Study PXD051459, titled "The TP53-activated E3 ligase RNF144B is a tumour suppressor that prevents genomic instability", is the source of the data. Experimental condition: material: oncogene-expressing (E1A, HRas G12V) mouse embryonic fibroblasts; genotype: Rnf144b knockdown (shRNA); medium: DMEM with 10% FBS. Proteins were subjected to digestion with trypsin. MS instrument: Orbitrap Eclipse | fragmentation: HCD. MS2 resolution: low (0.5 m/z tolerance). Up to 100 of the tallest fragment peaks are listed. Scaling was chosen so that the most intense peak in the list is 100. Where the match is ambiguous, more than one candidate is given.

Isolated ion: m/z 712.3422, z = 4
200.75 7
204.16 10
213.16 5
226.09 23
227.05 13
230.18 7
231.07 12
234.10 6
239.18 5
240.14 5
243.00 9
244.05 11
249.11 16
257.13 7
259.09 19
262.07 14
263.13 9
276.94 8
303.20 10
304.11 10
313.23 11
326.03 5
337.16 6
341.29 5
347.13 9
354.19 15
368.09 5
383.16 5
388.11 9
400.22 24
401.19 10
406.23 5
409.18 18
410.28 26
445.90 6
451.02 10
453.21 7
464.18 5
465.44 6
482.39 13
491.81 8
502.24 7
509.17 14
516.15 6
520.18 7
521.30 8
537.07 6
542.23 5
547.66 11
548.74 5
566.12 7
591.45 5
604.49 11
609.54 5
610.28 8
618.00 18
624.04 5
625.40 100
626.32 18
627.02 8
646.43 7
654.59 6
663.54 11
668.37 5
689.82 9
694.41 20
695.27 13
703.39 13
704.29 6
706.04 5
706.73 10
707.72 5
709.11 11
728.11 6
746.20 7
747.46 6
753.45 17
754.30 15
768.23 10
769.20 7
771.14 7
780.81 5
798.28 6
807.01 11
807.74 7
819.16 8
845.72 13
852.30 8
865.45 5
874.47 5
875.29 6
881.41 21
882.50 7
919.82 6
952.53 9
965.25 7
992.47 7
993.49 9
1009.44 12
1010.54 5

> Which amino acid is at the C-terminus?
Arginine, i.e. R.

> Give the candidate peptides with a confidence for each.
EFENPEVPREEQQPQQQQPQPQR
Certainty: 99%

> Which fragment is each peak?
y(2)	303.20
y(3)	400.22
y(5)	625.40
y(5)++	313.23
y(6)	753.45
y(7)	881.41
y(8)	1009.44
y(10)++	618.00
b(2)	276.94
b(3)	406.23
b(4)	520.18
b(13)++	807.01
b(2)-H2O	259.09
b(3)-H2O	388.11
b(4)-H2O	502.24
a(2)	249.11
y(5) M+1	626.32
y(7) M+1	882.50
y(8) M+1	1010.54